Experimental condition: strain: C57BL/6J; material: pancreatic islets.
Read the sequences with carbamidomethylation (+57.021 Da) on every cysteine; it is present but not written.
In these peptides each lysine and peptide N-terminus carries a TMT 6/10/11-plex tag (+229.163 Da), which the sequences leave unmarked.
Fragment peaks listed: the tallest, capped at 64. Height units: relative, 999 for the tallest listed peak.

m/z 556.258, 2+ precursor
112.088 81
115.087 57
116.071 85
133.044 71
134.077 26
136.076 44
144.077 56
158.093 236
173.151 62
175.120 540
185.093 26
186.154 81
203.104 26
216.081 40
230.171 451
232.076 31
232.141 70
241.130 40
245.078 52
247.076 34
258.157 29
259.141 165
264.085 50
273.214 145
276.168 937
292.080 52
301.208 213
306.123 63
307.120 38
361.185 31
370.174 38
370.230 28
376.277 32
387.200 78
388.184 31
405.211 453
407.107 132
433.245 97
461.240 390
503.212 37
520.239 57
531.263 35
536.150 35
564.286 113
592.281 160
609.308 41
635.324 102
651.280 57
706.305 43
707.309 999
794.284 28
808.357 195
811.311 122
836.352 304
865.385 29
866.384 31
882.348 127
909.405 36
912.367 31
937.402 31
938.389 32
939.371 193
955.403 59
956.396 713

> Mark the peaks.
mz,ion
112.088,imm R-NH3
133.044,imm C(cam)
158.093,y_1-NH3
175.120,y_1
230.171,whole tag
245.078,int(N[+0.9840]E)
247.076,int(MN[+0.9840])
258.157,y_2-H2O
259.141,y_2-NH3
264.085,int(CM-CO)
273.214,a_1
276.168,y_2
292.080,int(CM)
301.208,b_1
387.200,y_3-H2O
388.184,y_3-NH3
405.211,y_3
407.107,int(CMN[+0.9840])
433.245,a_2
461.240,b_2
503.212,y_4-NH3
520.239,y_4
536.150,int(CMN[+0.9840]E)
564.286,a_3
592.281,b_3
651.280,y_5
707.309,b_4
794.284,y_6-NH3
808.357,a_5
811.311,y_6
836.352,b_5
909.405,a_6
937.402,b_6

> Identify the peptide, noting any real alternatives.
ACMN[+0.9840]ETR
Certainty: confident

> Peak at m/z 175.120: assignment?
Ion: y_1. m/z: 175.120. Corresponds to the last residue (R), charge 1+.

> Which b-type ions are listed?
b1, b2, b3, b4, b5 and b6.